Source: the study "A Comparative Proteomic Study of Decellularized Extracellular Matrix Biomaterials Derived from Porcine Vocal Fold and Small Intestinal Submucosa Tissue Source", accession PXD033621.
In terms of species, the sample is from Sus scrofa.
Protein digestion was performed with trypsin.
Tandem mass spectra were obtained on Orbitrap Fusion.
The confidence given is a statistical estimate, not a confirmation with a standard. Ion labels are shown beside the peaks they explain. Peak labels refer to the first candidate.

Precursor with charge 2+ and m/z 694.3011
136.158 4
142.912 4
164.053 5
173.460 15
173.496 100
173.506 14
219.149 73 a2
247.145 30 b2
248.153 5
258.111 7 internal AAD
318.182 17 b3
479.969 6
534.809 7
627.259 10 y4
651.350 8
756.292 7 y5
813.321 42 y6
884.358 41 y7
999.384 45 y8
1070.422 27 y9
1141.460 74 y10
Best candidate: FVAADAGEYQC[Carboxymethyl]R, probability 99%
Precursor error: +0.2 ppm
Intensity explained: 69%
Backbone bonds with an ion: 7 of 11
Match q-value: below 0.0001